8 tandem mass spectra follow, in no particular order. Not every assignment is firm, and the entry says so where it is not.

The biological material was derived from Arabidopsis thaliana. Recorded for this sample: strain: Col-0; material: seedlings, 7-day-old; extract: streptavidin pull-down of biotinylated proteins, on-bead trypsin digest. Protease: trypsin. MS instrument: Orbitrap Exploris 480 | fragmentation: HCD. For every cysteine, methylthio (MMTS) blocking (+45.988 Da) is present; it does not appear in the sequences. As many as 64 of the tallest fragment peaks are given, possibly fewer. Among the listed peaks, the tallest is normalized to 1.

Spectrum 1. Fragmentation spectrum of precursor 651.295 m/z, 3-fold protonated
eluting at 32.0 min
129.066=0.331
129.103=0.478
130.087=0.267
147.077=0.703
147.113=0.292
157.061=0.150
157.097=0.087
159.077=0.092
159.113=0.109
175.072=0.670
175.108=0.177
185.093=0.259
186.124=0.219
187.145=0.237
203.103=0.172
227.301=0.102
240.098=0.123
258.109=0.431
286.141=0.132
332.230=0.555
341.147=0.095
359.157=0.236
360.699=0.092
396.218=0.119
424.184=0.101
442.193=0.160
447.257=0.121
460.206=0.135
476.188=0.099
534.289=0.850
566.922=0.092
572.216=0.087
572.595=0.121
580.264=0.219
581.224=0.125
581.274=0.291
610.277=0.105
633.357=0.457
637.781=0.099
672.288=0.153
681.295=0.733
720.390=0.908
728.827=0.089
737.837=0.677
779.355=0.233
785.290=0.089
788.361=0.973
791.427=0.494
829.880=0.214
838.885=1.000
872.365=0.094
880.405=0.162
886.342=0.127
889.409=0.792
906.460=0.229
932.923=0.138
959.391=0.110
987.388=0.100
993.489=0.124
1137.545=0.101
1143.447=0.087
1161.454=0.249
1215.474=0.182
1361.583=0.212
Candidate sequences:
1. SSTTTISDGSSDASVSDGKK with a sodium ion in place of a proton (+21.982 Da) (unlocalised) (90%)
Peak assignments: y(1)-H2O (129.103) | y(1)-NH3 (130.087) | a(2) (147.077) | y(1) (147.113) | b(2)-H2O (157.061) | internal-AS (159.077) | b(2) (175.072) | internal-TT-CO (175.108) | internal-TT-H2O (185.093) | internal-GK (186.124) | internal-TT (203.103) | b(3)-H2O (258.109) | y(3) (332.230) | b(4)-H2O (359.157) | y(7)^2 (360.699) | y(8)^2 (396.218) | y(4) (447.257) | b(5)-H2O (460.206) | y(5) (534.289) | y(6) (633.357) | y(13)^2 (637.781) | y(14)-H2O^2 (672.288) | y(14)^2 (681.295) | y(7) (720.390) | y(15)-H2O^2 (728.827) | y(15)^2 (737.837) | y(16)-H2O^2 (779.355) | y(16)^2 (788.361) | y(8) (791.427) | y(17)-H2O^2 (829.880) | y(17)^2 (838.885) | b(9) (872.365) | y(18)-H2O^2 (880.405) | y(18)^2 (889.409) | y(9) (906.460) | y(19)^2 (932.923) | b(10) (959.391) | y(10) (993.489) | y(12) (1137.545) | b(12)-H2O (1143.447) | b(12) (1161.454) | y(14) (1361.583)

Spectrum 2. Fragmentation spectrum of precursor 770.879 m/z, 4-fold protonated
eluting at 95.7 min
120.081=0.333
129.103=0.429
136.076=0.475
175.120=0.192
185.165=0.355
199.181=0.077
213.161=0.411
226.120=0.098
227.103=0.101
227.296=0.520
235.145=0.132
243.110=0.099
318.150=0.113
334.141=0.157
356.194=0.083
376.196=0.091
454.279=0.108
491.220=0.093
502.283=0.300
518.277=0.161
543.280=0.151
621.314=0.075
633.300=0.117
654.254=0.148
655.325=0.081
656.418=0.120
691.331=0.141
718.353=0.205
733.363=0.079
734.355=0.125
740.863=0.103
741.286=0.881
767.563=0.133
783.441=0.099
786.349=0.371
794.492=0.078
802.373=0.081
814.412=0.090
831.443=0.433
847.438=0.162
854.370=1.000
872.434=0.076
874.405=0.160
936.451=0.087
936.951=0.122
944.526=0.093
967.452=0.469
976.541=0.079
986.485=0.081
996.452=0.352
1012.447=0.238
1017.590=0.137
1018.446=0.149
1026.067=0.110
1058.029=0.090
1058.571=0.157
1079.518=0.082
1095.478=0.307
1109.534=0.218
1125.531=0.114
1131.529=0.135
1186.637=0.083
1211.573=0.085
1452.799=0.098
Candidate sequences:
1. VLYDAEISQIHQSVTDTNVILSM[Dioxidation]DNSR (40%)
2. anything else (60%)
Peak assignments: Y immonium (136.076) | y(1) (175.120) | a(2) (185.165) | b(2) (213.161) | y(3) (376.196) | y(4) (491.220) | y(5) (654.254) | b(6) (691.331) | b(13)-NH3^2 (734.355) | y(6) (741.286) | y(7) (854.370) | y(8) (967.452)

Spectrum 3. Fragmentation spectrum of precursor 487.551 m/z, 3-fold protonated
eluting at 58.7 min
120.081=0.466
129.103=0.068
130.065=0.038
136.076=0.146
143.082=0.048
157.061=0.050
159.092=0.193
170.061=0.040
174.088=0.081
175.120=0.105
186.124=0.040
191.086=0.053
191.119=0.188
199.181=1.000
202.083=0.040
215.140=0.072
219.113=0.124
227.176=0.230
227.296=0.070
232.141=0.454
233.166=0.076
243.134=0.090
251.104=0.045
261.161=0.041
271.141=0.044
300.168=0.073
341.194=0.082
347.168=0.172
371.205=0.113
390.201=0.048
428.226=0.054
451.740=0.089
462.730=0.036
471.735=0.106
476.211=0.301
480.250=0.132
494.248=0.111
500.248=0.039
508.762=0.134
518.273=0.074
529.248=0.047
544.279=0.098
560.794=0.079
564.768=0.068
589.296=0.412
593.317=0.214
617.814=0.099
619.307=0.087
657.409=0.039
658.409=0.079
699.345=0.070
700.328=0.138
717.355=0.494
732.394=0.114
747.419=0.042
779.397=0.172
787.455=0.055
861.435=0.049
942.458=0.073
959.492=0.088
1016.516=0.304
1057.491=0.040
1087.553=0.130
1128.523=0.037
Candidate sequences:
1. NSMADYWVH[Oxidation]HGK (85%)
2. anything else (15%)
Modifications: oxidation on H9 | Calculated monoisotopic mass: 1459.6303 Da | Backbone bonds with an ion: 8 of 11
Peak assignments: y(1)-H2O (129.103) | Y immonium (136.076) | W immonium (159.092) | a(2) (174.088) | y(2)-H2O (186.124) | b(2) (202.083) | y(3) (341.194) | y(6)^2 (390.201) | y(7)^2 (471.735) | y(4) (494.248) | y(8)^2 (529.248) | y(9)^2 (564.768) | y(5) (593.317) | y(6) (779.397) | y(7) (942.458) | y(8) (1057.491) | y(9) (1128.523)

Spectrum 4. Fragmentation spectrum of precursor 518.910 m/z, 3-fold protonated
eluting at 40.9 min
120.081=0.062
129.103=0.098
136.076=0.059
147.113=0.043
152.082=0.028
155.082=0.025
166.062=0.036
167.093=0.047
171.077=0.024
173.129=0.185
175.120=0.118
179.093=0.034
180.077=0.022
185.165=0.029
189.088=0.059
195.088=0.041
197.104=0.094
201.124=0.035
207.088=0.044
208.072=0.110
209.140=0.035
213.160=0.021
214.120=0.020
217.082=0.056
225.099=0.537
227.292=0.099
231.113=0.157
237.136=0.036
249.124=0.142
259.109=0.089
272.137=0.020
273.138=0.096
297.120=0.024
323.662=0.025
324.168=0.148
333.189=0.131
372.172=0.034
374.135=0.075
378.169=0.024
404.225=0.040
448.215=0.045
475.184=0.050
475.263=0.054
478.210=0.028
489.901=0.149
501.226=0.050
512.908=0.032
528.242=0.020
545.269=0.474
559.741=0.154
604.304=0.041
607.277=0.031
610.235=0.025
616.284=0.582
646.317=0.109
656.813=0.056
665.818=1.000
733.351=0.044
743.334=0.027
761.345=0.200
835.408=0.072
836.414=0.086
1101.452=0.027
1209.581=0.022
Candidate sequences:
1. SHVIYAEEEAAGTR, carrying a sodium ion in place of a proton (+21.982 Da) at an undetermined site (90%)
Peak assignments: Y immonium (136.076) | y(1) (175.120) | internal-VI-CO (185.165) | a(2) (197.104) | b(2)-H2O (207.088) | internal-HV-CO (209.140) | internal-VI (213.160) | b(2) (225.099) | internal-HV (237.136) | b(3) (324.168) | y(3) (333.189) | y(4) (404.225) | y(5) (475.263) | y(9)^2 (478.210) | y(13)^3 (489.901) | p-H2O^3 (512.908) | y(10)^2 (559.741) | y(6) (604.304) | y(11)-H2O^2 (607.277) | y(11)^2 (616.284) | y(12)-H2O^2 (656.813) | y(12)^2 (665.818) | y(7) (733.351) | y(10)-NH3 (1101.452)

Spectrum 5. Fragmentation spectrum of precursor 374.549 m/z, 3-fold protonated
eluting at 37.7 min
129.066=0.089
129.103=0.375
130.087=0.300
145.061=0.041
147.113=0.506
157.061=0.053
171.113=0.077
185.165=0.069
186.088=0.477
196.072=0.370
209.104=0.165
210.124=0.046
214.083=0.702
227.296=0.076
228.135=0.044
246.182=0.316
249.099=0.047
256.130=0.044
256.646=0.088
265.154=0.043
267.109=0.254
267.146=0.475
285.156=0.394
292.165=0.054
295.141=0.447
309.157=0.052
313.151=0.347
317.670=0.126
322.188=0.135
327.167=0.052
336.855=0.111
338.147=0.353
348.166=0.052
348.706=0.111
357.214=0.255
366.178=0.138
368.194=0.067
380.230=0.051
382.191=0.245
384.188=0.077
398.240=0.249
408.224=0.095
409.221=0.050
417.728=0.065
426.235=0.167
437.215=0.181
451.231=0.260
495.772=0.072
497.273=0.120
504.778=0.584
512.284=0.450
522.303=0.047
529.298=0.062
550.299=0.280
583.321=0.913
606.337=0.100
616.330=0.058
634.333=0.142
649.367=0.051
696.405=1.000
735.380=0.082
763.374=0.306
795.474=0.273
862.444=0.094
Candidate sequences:
1. IGS[Dehydrated]SVIAHEVK (45%)
2. IGSS[Dehydrated]VIAHEVK (45%)
Peak assignments (first sequence): internal-S[Dehydrated]S-CO (129.066) | y(1)-H2O (129.103) | y(1)-NH3 (130.087) | y(1) (147.113) | internal-S[Dehydrated]S (157.061) | b(2) (171.113) | internal-GS[Dehydrated]S-H2O (196.072) | internal-AH (209.104) | internal-GS[Dehydrated]S (214.083) | y(2) (246.182) | internal-HE-H2O (249.099) | internal-S[Dehydrated]SV (256.130) | y(4)^2 (256.646) | internal-HE (267.109) | y(5)^2 (292.165) | b(4)-H2O (309.157) | internal-GS[Dehydrated]SV (313.151) | internal-IAH (322.188) | b(4) (327.167) | y(10)^3 (336.855) | internal-AHE (338.147) | internal-HEV-H2O (348.166) | y(6)^2 (348.706) | y(3)-H2O (357.214) | internal-HEV (366.178) | y(7)^2 (398.240) | b(5)-H2O (408.224) | b(5) (426.235) | internal-AHEV (437.215) | internal-IAHE (451.231) | y(10)-H2O^2 (495.772) | y(10)^2 (504.778) | y(4) (512.284) | y(5) (583.321) | y(6) (696.405) | y(7) (795.474)

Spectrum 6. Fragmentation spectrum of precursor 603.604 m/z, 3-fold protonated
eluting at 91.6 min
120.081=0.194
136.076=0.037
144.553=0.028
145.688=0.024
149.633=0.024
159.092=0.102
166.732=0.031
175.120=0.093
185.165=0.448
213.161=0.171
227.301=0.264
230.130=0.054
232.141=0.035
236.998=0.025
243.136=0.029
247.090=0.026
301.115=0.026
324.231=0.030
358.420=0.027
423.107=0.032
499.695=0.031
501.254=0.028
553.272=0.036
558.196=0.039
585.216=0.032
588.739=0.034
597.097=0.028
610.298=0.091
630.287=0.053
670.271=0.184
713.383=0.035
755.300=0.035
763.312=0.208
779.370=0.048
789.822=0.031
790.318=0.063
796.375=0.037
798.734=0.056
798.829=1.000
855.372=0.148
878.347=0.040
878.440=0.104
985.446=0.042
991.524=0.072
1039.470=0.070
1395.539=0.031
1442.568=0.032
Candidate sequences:
1. VIAWYDNEWGYSQR + a sodium ion in place of a proton (+21.982 Da) (site open) (90%)
Peak assignments: Y immonium (136.076) | W immonium (159.092) | y(1) (175.120) | a(2) (185.165) | b(2) (213.161) | y(4) (553.272) | internal-AWYD[Cation:Na] (558.196) | y(9)^2 (588.739) | y(5) (610.298) | y(10)^2 (670.271) | y(11)^2 (763.312) | y(12)-H2O^2 (789.822) | y(12)-NH3^2 (790.318) | y(6) (796.375) | y(12)^2 (798.829) | y(13)^2 (855.372) | y(8) (1039.470)

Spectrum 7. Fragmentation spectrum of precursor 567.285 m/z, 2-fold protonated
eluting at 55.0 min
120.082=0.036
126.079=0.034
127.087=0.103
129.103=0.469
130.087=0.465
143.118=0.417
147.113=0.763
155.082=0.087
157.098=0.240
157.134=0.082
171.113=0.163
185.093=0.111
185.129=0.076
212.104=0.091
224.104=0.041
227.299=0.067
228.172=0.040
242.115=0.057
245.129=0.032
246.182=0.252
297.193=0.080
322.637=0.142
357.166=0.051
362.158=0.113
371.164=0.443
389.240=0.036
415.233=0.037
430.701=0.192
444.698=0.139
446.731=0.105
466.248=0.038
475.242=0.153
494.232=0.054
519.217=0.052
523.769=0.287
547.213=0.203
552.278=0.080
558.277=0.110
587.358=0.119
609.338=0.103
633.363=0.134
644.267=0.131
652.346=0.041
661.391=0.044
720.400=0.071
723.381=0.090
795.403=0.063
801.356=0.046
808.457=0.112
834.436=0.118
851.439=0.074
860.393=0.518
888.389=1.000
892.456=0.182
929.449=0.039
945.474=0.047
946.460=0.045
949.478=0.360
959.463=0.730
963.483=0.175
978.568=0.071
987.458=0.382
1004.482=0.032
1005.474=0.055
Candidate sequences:
1. SPGPGEPPFVK with a sodium ion in place of a proton (+21.982 Da) (unlocalised) (90%)
Peak assignments: F immonium (120.082) | internal-PG-CO (127.087) | y(1)-H2O (129.103) | y(1)-NH3 (130.087) | y(1) (147.113) | internal-PG (155.082) | a(2) (157.098) | b(2) (185.093) | internal-GPG (212.104) | b(3)-H2O (224.104) | y(2)-H2O (228.172) | b(3) (242.115) | internal-PF (245.129) | y(2) (246.182) | y(8)^2 (446.731) | y(9)^2 (475.242) | a(6) (519.217) | y(10)^2 (523.769) | b(6) (547.213) | p-H2O^2 (558.277) | y(5) (587.358) | b(7) (644.267) | y(7) (795.403) | a(9) (860.393) | b(9) (888.389) | y(8) (892.456) | y(9) (949.478) | a(10) (959.463) | b(10) (987.458)

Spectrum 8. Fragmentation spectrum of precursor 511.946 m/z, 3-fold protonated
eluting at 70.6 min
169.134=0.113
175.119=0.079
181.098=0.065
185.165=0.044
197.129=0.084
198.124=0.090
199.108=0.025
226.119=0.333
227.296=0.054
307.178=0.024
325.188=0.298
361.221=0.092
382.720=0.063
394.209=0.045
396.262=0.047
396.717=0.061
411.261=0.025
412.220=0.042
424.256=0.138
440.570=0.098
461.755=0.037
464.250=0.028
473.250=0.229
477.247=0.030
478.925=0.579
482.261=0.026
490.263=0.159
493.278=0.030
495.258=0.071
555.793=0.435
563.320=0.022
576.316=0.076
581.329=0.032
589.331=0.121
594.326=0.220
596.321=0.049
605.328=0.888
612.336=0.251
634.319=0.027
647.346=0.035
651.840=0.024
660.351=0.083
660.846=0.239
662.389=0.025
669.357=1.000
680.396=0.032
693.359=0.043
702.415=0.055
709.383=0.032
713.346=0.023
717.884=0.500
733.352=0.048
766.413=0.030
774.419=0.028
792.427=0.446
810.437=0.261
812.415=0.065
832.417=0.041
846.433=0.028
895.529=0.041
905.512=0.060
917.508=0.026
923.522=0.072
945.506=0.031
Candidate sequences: no peptide assigned